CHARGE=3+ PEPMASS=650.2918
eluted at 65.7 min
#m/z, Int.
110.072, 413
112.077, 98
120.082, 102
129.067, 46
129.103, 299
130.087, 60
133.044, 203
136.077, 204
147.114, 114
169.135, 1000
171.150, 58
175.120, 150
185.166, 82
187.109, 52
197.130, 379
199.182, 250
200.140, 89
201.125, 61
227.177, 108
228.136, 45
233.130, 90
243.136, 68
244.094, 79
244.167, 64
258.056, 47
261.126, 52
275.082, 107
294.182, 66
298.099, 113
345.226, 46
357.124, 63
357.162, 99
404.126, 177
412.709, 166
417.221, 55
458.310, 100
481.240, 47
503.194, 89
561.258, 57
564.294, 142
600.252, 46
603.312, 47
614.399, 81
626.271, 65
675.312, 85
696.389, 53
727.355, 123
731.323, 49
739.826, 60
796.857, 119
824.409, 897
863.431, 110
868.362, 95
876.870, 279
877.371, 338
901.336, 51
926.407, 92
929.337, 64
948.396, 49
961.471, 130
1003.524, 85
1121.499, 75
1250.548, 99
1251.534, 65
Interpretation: PVC(+57.02)NQ(+0.98)VEC(+57.02)HPYFNQR
Estimated probability: 0.80
Other contenders: PVC(+57.02)N(+0.98)QVEC(+57.02)HPYFNQR (confidence 0.20)
The site of the modification is ambiguous.
Matched peaks under the best match:
mz,ion
110.072,imm H
120.082,imm F
133.044,imm C(cam)
136.077,imm Y
169.135,a2
175.120,y1
197.130,b2
233.130,internal PY-CO
244.094,internal NQ(+0.98)
261.126,internal PY
275.082,internal C(+57.02)N
298.099,internal C(+57.02)H
357.162,b3
404.126,internal C(+57.02)NQ(+0.98)
412.709,y6^2
417.221,y3
481.240,y7^2
503.194,internal VC(+57.02)NQ(+0.98)
561.258,y8^2
564.294,y4
600.252,b5
675.312,y10^2
727.355,y5
731.323,y11-NH3^2
739.826,y11^2
796.857,y12^2
824.409,y6
868.362,y13-NH3^2
876.870,y13^2
877.371,y13^2 isotope
926.407,y14^2
961.471,y7
1121.499,y8
1250.548,y9

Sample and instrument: Taxon: Homo sapiens. Recorded for this sample: method: Q Exactive, LC-MS/MS. Digestion enzyme: trypsin. The fragments were produced by HCD.